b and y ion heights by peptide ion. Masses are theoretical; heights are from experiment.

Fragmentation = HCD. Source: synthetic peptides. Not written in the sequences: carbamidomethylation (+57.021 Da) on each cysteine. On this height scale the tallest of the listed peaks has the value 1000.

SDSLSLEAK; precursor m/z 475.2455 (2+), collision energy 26
147.113   51 = y1
203.066   639 = b2
218.150   216 = y2
274.158   1 = y5 2+
290.098   251 = b3
330.700   9 = y6 2+
347.193   99 = y3
374.216   19 = y7 2+
403.182   21 = b4
431.729   6 = y8 2+
460.277   153 = y4
490.214   12 = b5
547.309   1000 = y5
603.298   2 = b6
660.393   305 = y6
732.341   2 = b7
747.425   974 = y7
862.452   98 = y8

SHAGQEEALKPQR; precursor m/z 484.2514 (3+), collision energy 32
175.119   348 = y1
225.098   909 = b2
264.666   59 = y4 2+
296.135   251 = b3
303.178   241 = y2
356.727   62 = y6 2+
400.230   855 = y3
481.215   107 = b5
528.325   358 = y4
578.309   497 = y10 2+
613.828   1000 = y11 2+
641.409   156 = y5
712.446   138 = y6
739.301   103 = b7
810.338   193 = b8
841.489   112 = y7
970.532   88 = y8

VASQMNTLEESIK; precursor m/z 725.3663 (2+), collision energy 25
147.113   140 = y1
171.113   531 = b2
258.145   140 = b3
260.197   67 = y2
347.229   213 = y3
386.203   156 = b4
467.248   5 = y8 2+
476.271   220 = y4
517.244   160 = b5
532.768   34 = y9 2+
596.798   167 = y10 2+
605.314   305 = y5
640.314   560 = y11 2+
675.832   135 = y12 2+
718.398   308 = y6
732.334   28 = b7
819.446   327 = y7
845.419   28 = b8
933.489   934 = y8
974.461   25 = b9
1064.529   1000 = y9
1103.504   38 = b10
1190.536   11 = b11
1192.588   168 = y10
1279.620   435 = y11
1303.620   6 = b12
1350.657   98 = y12

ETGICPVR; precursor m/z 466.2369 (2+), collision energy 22
175.119   71 = y1
231.098   73 = b2
266.139   125 = y4 2+
274.187   13 = y2
288.119   40 = b3
322.681   51 = y5 2+
351.192   77 = y6 2+
371.240   727 = y3
401.203   38 = b4
401.716   64 = y7 2+
531.271   1000 = y4
561.234   13 = b5
644.355   36 = y5
701.376   345 = y6
802.424   12 = y7

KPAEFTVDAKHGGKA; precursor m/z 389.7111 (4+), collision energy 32
218.150   157 = y2
226.155   153 = b2
235.130   52 = y5 2+
275.171   89 = y3
297.192   174 = b3
299.177   201 = y6 2+
332.193   341 = y4
334.696   596 = y7 2+
363.198   78 = b10 3+
392.209   1000 = y8 2+
426.235   650 = b4
441.743   504 = y9 2+
469.252   689 = y5
492.267   156 = y10 2+
573.303   627 = b5
597.347   239 = y6
668.384   204 = y7
674.351   254 = b6
783.411   569 = y8

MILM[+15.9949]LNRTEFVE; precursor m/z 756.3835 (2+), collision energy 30
148.060   601 = y1
245.132   1000 = b2
247.129   525 = y2
358.216   271 = b3
394.197   94 = y3
444.743   88 = b7 2+
495.267   76 = b8 2+
505.251   225 = b4
559.788   622 = b9 2+
618.335   89 = b5
633.323   246 = b10 2+
780.389   103 = y6
888.479   101 = b7
894.432   422 = y7
989.527   88 = b8
1007.516   572 = y8
1118.570   996 = b9
1154.551   375 = y9
1265.638   803 = b10
1267.635   468 = y10

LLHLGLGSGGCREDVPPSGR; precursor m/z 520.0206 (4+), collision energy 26
175.119   12 = y1
208.616   40 = y4 2+
227.175   39 = b2
257.143   1000 = y5 2+
319.172   65 = y3
364.234   119 = b3
396.242   19 = b8 2+
416.225   862 = y4
477.318   74 = b4
489.245   64 = b14 3+
506.762   10 = y9 2+
513.278   591 = y5
534.340   70 = b5
586.777   23 = y10 2+
612.346   25 = y6
615.288   115 = y11 2+
615.981   10 = b18 3+
617.636   10 = y18 3+
643.799   213 = y12 2+
647.424   93 = b6
655.330   23 = y19 3+
675.851   9 = b13 2+
687.315   76 = y13 2+
704.445   63 = b7
715.826   105 = y14 2+
733.364   868 = b14 2+
782.899   768 = b15 2+
791.477   28 = b8

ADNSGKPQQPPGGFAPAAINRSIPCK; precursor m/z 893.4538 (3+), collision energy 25
147.113   69 = y1
187.071   26 = b2
301.114   38 = b3
307.143   72 = y2
388.146   113 = b4
404.196   942 = y3
445.168   98 = b5
463.720   39 = b9 2+
494.274   18 = y8 2+
512.246   33 = b10 2+
517.280   31 = y4
529.792   35 = y9 2+
565.311   11 = y10 2+
573.263   225 = b6
589.283   11 = b12 2+
604.312   11 = y5
613.837   606 = y11 2+
617.794   50 = b13 2+
649.356   144 = y12 2+
670.315   19 = b7
691.328   83 = b14 2+
722.890   25 = y13 2+
726.847   133 = b15 2+
751.401   20 = y14 2+
760.413   18 = y6
779.912   15 = y15 2+
798.374   58 = b8
810.892   16 = b17 2+
828.438   77 = y16 2+
846.410   25 = b18 2+
874.456   93 = y7
876.964   1000 = y17 2+
926.433   485 = b9
940.994   36 = y18 2+
987.540   79 = y8
1023.485   25 = b10
1038.025   13 = b21 2+
1053.549   668 = y20 2+
1058.578   73 = y9
1081.541   42 = b22 2+
1129.615   120 = y10
1138.083   403 = b23 2+
1146.108   31 = y22 2+
1226.667   453 = y11
1234.581   29 = b13
1266.624   33 = b25 2+
1297.704   50 = y12
1381.650   56 = b14
1444.773   17 = y13
1452.687   146 = b15
1655.869   27 = y16
1752.921   14 = y17

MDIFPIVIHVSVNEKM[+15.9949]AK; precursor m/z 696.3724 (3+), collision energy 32
147.113   22 = y1
218.150   28 = y2
247.075   745 = b2
360.159   522 = b3
365.185   66 = y3
493.280   52 = y4
507.227   33 = b4
579.800   101 = y10 2+
622.323   31 = y5
636.342   109 = y11 2+
685.877   181 = y12 2+
736.366   67 = y6
742.419   86 = y13 2+
790.945   1000 = y14 2+
835.434   32 = y7
864.479   419 = y15 2+
921.021   108 = y16 2+
922.466   241 = y8
978.535   131 = y17 2+
1021.535   158 = y9
1158.594   191 = y10
1271.678   80 = y11
1370.746   37 = y12

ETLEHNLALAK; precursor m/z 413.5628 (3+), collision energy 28
147.113   650 = y1
218.150   268 = y2
331.234   324 = y3
383.732   444 = y7 2+
402.271   414 = y4
448.253   1000 = y8 2+
504.795   319 = y9 2+
515.355   137 = y5
629.398   190 = y6

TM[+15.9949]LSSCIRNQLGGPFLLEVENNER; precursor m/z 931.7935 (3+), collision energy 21
175.119   57 = y1
249.090   519 = b2
362.174   269 = b3
449.206   159 = b4
532.247   270 = y4
604.282   346 = b10 2+
660.824   411 = b11 2+
661.290   601 = y5
680.349   583 = y11 2+
689.334   106 = b12 2+
708.859   318 = y12 2+
717.845   267 = b13 2+
737.370   199 = y13 2+
760.358   646 = y6
766.371   104 = b14 2+
793.912   82 = y14 2+
839.906   457 = b15 2+
889.401   1000 = y7
896.448   917 = b16 2+
914.963   86 = y16 2+
952.990   432 = b17 2+
965.454   133 = b8
993.014   190 = y17 2+
1002.485   961 = y8
1017.511   331 = b18 2+
1049.556   108 = y18 2+
1067.045   127 = b19 2+
1079.497   140 = b9
1115.569   248 = y9
1129.571   192 = y19 2+
1131.567   164 = b20 2+
1173.087   362 = y20 2+
1216.603   435 = y21 2+
1273.145   617 = y22 2+
1320.640   184 = b11
1359.690   222 = y11
1377.661   191 = b12
1416.712   168 = y12
1434.683   265 = b13
1473.733   315 = y13

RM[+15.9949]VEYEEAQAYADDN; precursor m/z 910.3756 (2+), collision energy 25
133.061   193 = y1
248.088   351 = y2
304.144   22 = b2
363.115   354 = y3
403.212   61 = b3
434.152   564 = y4
477.205   140 = b7 2+
512.724   282 = b8 2+
532.255   158 = b4
576.753   490 = b9 2+
597.215   538 = y5
612.272   1000 = b10 2+
668.252   293 = y6
693.803   175 = b11 2+
695.318   146 = b5
729.322   98 = b12 2+
786.835   23 = b13 2+
796.311   110 = y7
824.361   215 = b6
844.349   46 = b14 2+
867.348   80 = y8
953.403   371 = b7
996.391   44 = y9
1024.440   383 = b8
1125.433   25 = y10
1152.499   670 = b9
1223.536   890 = b10
1288.496   14 = y11
1386.599   557 = b11
1457.637   254 = b12
1572.663   65 = b13
1687.690   14 = b14

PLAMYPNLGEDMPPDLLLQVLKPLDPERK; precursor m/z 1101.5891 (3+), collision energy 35
147.113   19 = y1
211.144   242 = b2
282.181   604 = b3
303.214   63 = y2
413.222   282 = b4
491.788   21 = y8 2+
529.309   1000 = y4
576.285   160 = b5
644.336   32 = y5
854.473   432 = y7
900.465   32 = b8
982.568   114 = y8
986.086   146 = y17 2+
1095.652   108 = y9
1194.720   63 = y10
1201.556   47 = b11
1322.779   59 = y11
1332.596   67 = b12
1364.241   51 = y24 2+
1435.863   44 = y12
1548.947   31 = y13
1874.111   40 = y16

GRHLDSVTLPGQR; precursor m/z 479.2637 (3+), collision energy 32
175.119   81 = y1
214.130   13 = b2
229.130   264 = y4 2+
285.672   19 = y5 2+
290.154   115 = b5 2+
303.178   14 = y2
333.670   167 = b6 2+
351.189   60 = b3
360.199   159 = y3
383.204   79 = b7 2+
433.728   116 = b8 2+
457.252   1000 = y4
464.273   27 = b4
490.270   23 = b9 2+
570.336   131 = y5
579.300   108 = b5
666.332   135 = b6
671.383   258 = y6
765.400   76 = b7
770.452   13 = y7
857.484   22 = y8
866.448   88 = b8
979.532   32 = b9